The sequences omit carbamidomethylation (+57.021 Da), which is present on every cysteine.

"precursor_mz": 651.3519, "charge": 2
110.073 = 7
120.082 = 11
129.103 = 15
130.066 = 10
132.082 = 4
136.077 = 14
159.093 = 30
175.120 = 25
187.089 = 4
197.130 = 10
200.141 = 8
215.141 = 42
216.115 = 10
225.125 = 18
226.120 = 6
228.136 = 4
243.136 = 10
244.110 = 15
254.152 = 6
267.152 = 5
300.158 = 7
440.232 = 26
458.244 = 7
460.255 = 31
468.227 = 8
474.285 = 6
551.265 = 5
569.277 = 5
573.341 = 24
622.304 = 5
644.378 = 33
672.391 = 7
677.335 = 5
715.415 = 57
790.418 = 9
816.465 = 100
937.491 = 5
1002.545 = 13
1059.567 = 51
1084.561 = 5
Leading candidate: ELGWTAALGLDR
Estimated confidence: 99%
Competing matches: none
PTMs: none
Monoisotopic mass: 1300.6776 Da
Precursor error: +9.0 ppm
Protein match: UDP-glucose 4-epimerase (GALE, Q14376)
Protein positions: 317-328
Protein's organism: Homo sapiens
Neutral mass: 1300.689 Da
Order taken from the database: E1-L2, G9-D11
Assigned peaks:
110.073 = 7 unassigned
120.082 = 11 unassigned
129.103 = 15 unassigned
130.066 = 10 unassigned
132.082 = 4 unassigned
136.077 = 14 unassigned
159.093 = 30 immonium W
175.120 = 25 y1
187.089 = 4 unassigned
197.130 = 10 unassigned
200.141 = 8 unassigned
215.141 = 42 a2
216.115 = 10 int(GW-CO)
225.125 = 18 b2-H2O
226.120 = 6 unassigned
228.136 = 4 unassigned
243.136 = 10 b2
244.110 = 15 int(GW)
254.152 = 6 unassigned
267.152 = 5 unassigned
300.158 = 7 b3
440.232 = 26 unassigned
458.244 = 7 int(LGWT)
460.255 = 31 y4
468.227 = 8 b4-H2O
474.285 = 6 unassigned
551.265 = 5 unassigned
569.277 = 5 b5-H2O
573.341 = 24 y5
622.304 = 5 unassigned
644.378 = 33 y6
672.391 = 7 unassigned
677.335 = 5 unassigned
715.415 = 57 y7
790.418 = 9 unassigned
816.465 = 100 y8
937.491 = 5 unassigned
1002.545 = 13 y9
1059.567 = 51 y10
1084.561 = 5 unassigned

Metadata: This sample is of Homo sapiens origin. Fragmentation was done with HCD.